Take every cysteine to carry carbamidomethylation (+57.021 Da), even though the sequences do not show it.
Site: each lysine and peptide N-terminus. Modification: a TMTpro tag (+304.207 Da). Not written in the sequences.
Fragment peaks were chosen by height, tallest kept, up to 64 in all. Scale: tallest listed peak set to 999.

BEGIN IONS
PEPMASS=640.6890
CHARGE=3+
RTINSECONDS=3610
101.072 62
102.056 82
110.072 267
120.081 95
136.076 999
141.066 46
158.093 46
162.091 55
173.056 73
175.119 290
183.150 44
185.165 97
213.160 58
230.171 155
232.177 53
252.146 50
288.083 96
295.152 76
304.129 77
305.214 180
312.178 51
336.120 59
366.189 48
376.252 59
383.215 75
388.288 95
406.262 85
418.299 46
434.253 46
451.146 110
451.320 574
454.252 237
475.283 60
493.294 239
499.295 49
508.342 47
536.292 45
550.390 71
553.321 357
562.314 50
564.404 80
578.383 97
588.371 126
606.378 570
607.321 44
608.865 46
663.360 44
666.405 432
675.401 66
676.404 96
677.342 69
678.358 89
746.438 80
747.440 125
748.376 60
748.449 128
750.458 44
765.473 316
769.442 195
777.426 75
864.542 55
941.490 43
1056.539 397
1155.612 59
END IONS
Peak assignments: 175.119 is y1 +R, 312.178 is y2 +H, 383.215 is y3 +A, 454.252 is y4 +A, 553.321 is y5 +V, 666.405 is y6 +I, 765.473 is y7 +V, 864.542 is y8 +V, 406.262 is b1 +T, 493.294 is b2 +S, 606.378 is b3 +L, 769.442 is b4 +Y, 941.490 is b6 +GD, 158.093 is y1-17, 295.152 is y2-17, 366.189 is y3-17, 536.292 is y5-17, 748.449 is y7-17, 475.283 is b2-18, 588.371 is b3-18, 578.383 is a3, 173.056 is int. GD, 185.165 is int. VI-28, 213.160 is int. VI, 288.083 is int. GDD, 336.120 is int. YGD, 451.146 is int. YGDD, 110.072 is immonium H, 136.076 is immonium Y, 305.214 is intact tag
Candidates, best first:
- TSLYGDDVVIVAAHR (prob. 0.99)
Share of listed intensity explained: 64%; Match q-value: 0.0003; Source protein: 3-ketoacyl-CoA thiolase 2, peroxisomal (PED1, Q56WD9); Position in protein: 45-59; Protein's organism: Arabidopsis thaliana; Order not fixed by the main ion series: G5-D6

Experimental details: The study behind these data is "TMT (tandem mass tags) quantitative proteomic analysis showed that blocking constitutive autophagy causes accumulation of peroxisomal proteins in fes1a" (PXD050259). organism=Arabidopsis thaliana. Recorded for this sample: material: seedlings; medium: MS solid medium. Digested with trypsin. The measurements used Q Exactive HF as the mass spectrometer and HCD for fragmentation.